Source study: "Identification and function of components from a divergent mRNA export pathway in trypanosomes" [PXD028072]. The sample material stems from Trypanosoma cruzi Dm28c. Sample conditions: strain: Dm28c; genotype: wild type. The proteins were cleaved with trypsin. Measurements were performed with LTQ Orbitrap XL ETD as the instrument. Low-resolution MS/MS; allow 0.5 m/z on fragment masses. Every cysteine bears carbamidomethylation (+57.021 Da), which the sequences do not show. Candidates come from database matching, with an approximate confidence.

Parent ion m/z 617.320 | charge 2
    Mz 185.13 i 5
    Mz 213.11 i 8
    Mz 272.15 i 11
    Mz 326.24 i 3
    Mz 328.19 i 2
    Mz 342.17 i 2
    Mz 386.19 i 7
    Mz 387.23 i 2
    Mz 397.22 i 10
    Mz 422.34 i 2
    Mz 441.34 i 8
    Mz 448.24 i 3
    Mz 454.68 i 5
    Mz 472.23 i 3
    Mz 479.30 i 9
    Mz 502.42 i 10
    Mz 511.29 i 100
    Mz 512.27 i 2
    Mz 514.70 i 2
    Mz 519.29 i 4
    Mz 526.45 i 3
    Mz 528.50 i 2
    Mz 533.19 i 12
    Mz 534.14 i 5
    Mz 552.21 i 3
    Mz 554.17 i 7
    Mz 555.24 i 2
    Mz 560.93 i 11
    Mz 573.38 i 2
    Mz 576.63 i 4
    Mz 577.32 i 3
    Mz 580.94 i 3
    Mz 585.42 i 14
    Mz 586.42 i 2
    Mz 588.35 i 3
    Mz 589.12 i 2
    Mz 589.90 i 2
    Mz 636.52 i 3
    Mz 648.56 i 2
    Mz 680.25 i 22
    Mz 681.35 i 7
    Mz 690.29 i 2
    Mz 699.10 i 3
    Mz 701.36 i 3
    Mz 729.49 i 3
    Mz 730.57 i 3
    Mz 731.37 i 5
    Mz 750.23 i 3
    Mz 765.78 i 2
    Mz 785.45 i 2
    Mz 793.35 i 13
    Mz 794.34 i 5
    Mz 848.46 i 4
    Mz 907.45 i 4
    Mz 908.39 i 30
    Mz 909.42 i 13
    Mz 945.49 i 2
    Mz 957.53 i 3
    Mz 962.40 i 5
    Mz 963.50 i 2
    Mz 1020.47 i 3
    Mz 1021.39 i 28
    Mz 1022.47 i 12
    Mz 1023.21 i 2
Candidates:
  LVLDLM[Oxidation]M[Oxidation]NPR, probability 99%
Mods: oxidation on M6 and oxidation on M7 | Elemental formula: C52H92N14O16S2 | Bonds covered: 8 of 9 | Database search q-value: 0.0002 | Protein's organism: Trypanosoma cruzi | Order taken from the database: P9-R10
Fragment ions: 185.13 = a2+, 213.11 = b2+, 272.15 = y2+, 326.24 = b3+, 386.19 = y3+, 387.23 = y3+ isotope, 397.22 = y6++, 441.34 = b4+, 454.68 = y7++, 502.42 = y8-H2O++, 511.29 = y8++, 533.19 = y4+, 534.14 = y4+ isotope, 560.93 = y9++, 680.25 = y5+, 681.35 = y5+ isotope, 701.36 = b6+, 793.35 = y6+, 794.34 = y6+ isotope, 848.46 = b7+, 908.39 = y7+, 909.42 = y7+ isotope, 945.49 = b8-NH3+, 962.40 = b8+, 963.50 = b8+ isotope, 1021.39 = y8+, 1022.47 = y8+ isotope